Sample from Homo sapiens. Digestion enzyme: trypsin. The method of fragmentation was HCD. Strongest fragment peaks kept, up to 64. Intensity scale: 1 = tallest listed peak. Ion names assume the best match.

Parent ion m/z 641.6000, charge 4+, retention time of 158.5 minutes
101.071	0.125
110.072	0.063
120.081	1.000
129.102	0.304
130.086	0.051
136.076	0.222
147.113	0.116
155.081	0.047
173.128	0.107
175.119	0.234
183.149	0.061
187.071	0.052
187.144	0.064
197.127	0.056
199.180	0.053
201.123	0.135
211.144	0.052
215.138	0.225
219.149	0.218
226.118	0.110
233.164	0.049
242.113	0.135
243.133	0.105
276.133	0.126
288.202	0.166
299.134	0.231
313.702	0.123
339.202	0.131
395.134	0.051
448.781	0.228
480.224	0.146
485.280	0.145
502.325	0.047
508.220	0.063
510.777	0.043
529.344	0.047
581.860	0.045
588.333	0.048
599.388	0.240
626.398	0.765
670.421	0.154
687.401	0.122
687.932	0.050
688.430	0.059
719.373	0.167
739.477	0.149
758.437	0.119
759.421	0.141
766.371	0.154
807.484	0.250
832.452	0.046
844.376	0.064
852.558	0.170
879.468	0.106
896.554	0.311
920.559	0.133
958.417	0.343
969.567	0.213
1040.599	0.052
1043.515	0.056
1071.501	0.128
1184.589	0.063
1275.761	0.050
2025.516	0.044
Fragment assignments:
120.08: immonium F
807.48: y7
599.39: y5
175.12: y1
219.15: a2
670.42: y6
920.56: y8
101.07: immonium Q
110.07: immonium H
688.43: y12^2+i
687.93: y12^2
581.86: y10^2
Proposed peptides:
1) VFQANNDATEVVLNKLHAPLLTR (probable)
Monoisotopic mass: 2562.3918 Da; Precursor error: -8.2 ppm; Cleavages seen: 7 of 22